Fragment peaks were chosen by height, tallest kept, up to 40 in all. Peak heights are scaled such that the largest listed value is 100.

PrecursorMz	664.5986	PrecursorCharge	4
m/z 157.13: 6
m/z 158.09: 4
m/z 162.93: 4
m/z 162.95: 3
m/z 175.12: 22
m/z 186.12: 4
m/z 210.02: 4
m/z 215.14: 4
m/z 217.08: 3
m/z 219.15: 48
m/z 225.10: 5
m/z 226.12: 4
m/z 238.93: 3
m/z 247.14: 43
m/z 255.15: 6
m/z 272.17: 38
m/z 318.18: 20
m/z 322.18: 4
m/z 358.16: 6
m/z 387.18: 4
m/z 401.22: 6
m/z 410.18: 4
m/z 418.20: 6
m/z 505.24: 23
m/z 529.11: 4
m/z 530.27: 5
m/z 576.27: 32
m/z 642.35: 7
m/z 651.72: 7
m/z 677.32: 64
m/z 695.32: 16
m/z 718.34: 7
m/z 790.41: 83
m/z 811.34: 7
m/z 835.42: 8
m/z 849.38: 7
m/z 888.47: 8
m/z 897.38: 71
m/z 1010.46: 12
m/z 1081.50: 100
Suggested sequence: VGKDELFVLEQSHGQVVLTASNER
Confidence: 90%
Could also be: n/a
Mods: none | Elemental formula: C115H187N33O39 | Explained intensity: 36% | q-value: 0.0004 | Neutral mass: 2654.365 Da | Residues the ladder does not order: V1-L6, F7-V8, L9-V17, N22-E23
What each peak is: y7+ = 790.41, y6+ = 677.32, y5+ = 576.27, y4+ = 505.24, y1+ = 175.12, b8+ = 888.47, b6+ = 642.35, int. DEL = 358.16, y3+ = 418.20, int. QSHG = 410.18, y1-NH3+ = 158.09
Looks chimeric with: FVAISDMYEPR/2 at m/z 664.32, with b2+ = 247.14, y2+ = 272.17, b3+ = 318.18, y5+ = 695.32, y7+ = 897.38, y8+ = 1010.46, y9+ = 1081.50

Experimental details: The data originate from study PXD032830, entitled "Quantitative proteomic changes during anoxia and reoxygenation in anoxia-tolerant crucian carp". Sample details: organism: Carassius carassius. The proteins underwent trypsin digestion. Data acquired on Q Exactive.